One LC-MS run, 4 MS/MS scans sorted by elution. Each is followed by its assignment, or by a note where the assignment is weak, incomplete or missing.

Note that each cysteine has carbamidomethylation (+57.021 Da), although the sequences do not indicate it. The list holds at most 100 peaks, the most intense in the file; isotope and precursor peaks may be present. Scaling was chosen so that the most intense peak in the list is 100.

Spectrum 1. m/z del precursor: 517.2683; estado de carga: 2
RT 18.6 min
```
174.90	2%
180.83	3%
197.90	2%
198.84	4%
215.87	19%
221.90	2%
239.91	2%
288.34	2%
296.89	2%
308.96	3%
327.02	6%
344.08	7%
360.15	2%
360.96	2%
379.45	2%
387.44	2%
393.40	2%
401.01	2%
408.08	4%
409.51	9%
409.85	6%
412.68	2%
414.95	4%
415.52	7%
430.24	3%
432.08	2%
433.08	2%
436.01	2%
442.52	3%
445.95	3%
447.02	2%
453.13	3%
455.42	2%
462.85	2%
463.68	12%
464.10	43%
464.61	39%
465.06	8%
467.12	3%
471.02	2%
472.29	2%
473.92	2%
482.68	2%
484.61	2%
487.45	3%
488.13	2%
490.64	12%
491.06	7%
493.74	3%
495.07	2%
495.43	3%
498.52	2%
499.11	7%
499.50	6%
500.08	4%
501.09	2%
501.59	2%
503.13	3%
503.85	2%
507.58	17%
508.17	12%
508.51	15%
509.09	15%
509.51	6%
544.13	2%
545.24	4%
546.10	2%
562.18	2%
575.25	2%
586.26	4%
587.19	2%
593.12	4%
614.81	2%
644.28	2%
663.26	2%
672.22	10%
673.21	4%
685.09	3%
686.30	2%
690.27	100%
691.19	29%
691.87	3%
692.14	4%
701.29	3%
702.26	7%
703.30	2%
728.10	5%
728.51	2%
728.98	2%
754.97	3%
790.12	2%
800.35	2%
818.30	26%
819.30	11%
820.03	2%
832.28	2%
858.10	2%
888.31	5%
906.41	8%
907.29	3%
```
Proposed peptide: no reliable match
Precursor neutral mass: 1032.522 Da

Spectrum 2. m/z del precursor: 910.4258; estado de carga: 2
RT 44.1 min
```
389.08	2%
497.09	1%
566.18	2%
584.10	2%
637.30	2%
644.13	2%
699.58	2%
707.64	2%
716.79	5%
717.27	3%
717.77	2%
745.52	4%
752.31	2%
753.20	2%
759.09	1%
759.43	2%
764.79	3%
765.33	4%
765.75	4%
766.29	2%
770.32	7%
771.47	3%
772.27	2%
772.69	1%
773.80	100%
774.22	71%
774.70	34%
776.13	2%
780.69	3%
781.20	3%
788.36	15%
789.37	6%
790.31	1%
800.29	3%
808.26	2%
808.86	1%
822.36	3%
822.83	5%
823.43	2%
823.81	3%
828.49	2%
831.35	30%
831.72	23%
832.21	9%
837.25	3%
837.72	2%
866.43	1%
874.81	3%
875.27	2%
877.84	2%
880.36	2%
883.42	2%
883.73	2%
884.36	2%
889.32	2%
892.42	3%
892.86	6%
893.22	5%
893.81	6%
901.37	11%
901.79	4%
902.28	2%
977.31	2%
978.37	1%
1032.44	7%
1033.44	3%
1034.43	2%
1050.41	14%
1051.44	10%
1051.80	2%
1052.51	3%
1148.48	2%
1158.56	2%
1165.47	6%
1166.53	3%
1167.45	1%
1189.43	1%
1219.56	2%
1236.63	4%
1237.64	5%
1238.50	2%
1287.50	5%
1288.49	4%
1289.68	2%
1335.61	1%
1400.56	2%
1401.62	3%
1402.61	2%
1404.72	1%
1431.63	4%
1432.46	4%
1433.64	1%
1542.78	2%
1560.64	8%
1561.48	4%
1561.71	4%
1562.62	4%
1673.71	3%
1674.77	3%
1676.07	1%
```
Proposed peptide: ASNGGPVADFDRDEELK
Reliability: 99%
Error: -0.8 ppm
Intensity explained: 26%
Cleavages seen: 6 of 16
Precursor neutral mass: 1818.837 Da
Annotated peaks:
1237.64: y10
774.22: y14 2+
831.35: y15 2+
1431.63: b14
1560.64: b15
1673.71: b16
1219.56: y10-H2O
566.18: b7-NH3
901.37: p-H2O 2+
1238.50: y10 isotope
1432.46: b14 isotope
1561.48: b15 isotope
1674.77: b16 isotope

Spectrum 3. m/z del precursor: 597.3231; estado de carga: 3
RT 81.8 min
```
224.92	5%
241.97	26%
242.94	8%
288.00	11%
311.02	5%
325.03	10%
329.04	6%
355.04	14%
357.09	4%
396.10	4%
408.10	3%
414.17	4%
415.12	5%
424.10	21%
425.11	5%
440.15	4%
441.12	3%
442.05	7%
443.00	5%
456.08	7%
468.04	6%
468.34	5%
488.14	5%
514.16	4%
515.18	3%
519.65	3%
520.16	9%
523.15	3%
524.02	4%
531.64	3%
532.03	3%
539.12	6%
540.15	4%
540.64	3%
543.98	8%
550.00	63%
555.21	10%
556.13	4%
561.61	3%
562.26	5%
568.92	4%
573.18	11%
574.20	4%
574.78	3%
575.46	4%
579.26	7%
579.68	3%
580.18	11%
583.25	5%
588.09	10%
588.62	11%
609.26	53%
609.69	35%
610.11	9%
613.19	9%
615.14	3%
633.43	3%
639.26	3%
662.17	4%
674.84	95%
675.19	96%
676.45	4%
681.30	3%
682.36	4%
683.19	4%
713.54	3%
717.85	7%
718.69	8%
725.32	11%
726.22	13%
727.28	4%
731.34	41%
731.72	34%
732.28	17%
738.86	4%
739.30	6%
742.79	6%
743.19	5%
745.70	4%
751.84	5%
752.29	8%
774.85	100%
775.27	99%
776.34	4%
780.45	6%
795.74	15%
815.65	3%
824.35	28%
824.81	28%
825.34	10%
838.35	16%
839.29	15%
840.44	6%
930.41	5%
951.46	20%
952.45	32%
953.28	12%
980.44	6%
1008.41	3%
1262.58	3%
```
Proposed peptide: AAVSIMPALHADPLDLR
Reliability: 85%
Other possibilities: none of these (confidence 15%)
Error: -4.6 ppm
Intensity explained: 40%
Cleavages seen: 7 of 16
Precursor neutral mass: 1788.947 Da
Annotated peaks:
288.00: y2
613.19: y5
609.26: y11 2+
675.19: y12 2+
731.34: y13 2+
774.85: y14 2+
824.35: y15 2+
550.00: y15 3+
241.97: b3
329.04: b4
442.05: b5
573.18: b6
751.84: b15 2+
311.02: b4-H2O
424.10: b5-H2O
555.21: b6-H2O
580.18: b12-H2O 2+
425.11: b5-H2O isotope
556.13: b6-H2O isotope
574.20: b6 isotope

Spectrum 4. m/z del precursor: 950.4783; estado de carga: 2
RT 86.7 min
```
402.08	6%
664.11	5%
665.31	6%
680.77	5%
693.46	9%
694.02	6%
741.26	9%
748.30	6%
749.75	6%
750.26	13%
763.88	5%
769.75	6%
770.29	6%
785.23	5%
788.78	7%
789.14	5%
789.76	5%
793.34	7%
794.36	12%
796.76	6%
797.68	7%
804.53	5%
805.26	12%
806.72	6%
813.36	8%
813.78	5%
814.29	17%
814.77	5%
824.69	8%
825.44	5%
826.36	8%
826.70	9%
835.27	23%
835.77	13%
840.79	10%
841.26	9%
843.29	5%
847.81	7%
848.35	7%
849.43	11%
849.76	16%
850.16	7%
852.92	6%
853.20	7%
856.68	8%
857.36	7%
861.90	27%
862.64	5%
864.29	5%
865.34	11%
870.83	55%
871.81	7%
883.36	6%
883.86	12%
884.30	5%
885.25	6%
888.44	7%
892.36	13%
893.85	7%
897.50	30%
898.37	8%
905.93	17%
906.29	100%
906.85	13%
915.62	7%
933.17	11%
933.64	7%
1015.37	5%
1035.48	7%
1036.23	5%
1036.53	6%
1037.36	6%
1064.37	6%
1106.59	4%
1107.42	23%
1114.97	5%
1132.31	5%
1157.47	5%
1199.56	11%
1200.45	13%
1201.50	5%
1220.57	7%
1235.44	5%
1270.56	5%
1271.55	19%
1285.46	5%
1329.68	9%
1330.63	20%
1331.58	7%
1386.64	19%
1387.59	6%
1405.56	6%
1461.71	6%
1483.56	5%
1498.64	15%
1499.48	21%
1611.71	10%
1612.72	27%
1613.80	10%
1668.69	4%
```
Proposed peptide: TLAHELEANGYADIIGAAA
Reliability: 95%
Error: +2.4 ppm
Intensity explained: 27%
Cleavages seen: 11 of 18
Precursor neutral mass: 1898.942 Da
Annotated peaks:
402.08: y5
864.29: y9
1035.48: y11
1106.59: y12
1235.44: y13
665.31: b6
794.36: b7
865.34: b8
1199.56: b11
1270.56: b12
693.46: b13 2+
1498.64: b14
1611.71: b15
870.83: b17 2+
906.29: b18 2+
1330.63: y14-H2O

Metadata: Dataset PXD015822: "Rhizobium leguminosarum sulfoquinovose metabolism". The analysed material came from Rhizobium cf. leguminosarum. Conditions of this sample: material: whole cell lysate; treatment: sulfoquinovose. The peptides result from digestion with trypsin. Fragmentation was carried out by CID, with LTQ Orbitrap Elite as the instrument. Fragment m/z values are accurate only to about 0.5.